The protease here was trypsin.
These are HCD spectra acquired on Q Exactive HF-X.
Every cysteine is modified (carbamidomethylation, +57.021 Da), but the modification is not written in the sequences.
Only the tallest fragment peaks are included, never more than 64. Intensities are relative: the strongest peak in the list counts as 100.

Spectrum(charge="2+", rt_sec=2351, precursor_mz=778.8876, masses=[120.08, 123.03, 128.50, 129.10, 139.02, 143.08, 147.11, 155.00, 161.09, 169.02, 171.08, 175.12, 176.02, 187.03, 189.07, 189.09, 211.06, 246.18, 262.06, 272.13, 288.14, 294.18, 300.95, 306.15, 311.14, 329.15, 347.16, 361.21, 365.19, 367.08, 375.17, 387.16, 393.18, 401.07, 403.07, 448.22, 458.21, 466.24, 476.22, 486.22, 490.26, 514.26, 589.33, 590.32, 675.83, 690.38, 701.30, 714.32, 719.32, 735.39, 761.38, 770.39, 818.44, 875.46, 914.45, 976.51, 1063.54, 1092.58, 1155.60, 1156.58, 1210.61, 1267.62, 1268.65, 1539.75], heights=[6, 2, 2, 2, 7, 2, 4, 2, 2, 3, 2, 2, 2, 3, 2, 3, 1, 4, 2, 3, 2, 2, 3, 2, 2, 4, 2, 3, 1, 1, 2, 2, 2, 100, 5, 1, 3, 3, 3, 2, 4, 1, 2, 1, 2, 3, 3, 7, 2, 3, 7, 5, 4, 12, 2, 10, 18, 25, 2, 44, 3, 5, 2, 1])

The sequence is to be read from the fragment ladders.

Precursor m/z 778.8876, charge 2+, neutral mass 1555.761 Da.

y ladder from the C-terminus, baseline water + proton = 19.018:
y1 147.11: +128.09 = K
y2 246.18: +99.07 = V
y3 361.21: +115.03 = D
y4 490.26: +129.05 = E
y5 589.33: +99.07 = V
y6 690.38: +101.05 = T
y? 818.44: +128.06 = possibly Q, or A + G (order not shown)
y? 875.46: +57.02 = G
y? 976.51: +101.05 = T
y? 1063.54: +87.03 = S
y? 1210.61: +147.07 = F
y? 1267.62: +57.01 = G
Delta mass, final y ion to intact peptide (MH+): 289.15 = a gap that this step does not resolve

For the b series, read from the N-terminus and start from a proton (1.007):
b2 189.09: +188.08 = possibly S + T (order not shown)
b4 347.16: +158.07 = possibly A + S, or G + T (order not shown)

b 189.09 plus y 1267.62 differs from the neutral mass plus two protons by 101.07 = T

Result: (188.08 Da)TGFSTG(128.06 Da)TVEDVK, incomplete where a mass is shown.

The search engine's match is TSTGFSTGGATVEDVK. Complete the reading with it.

TS accounts for the 188.08 gap (calc. 188.080).
GA accounts for the 128.06 gap (calc. 128.059).
Peptide mass: 1555.737 Da (calculated).

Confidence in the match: 0.99
Peak labels: 120.08 imm F; 129.10 y1-H2O; 147.11 y1; 161.09 a2; 171.08 b2-H2O; 189.09 b2; 246.18 y2; 272.13 b3-H2O; 288.14 int TGF-H2O; 306.15 int TGF; 329.15 b4-H2O; 347.16 b4; 361.21 y3; 393.18 int STGF; 476.22 b5-H2O; 490.26 y4; 589.33 y5; 675.83 y14-H2O++; 690.38 y6; 818.44 y8; 875.46 y9; 976.51 y10; 1063.54 y11; 1210.61 y12; 1267.62 y13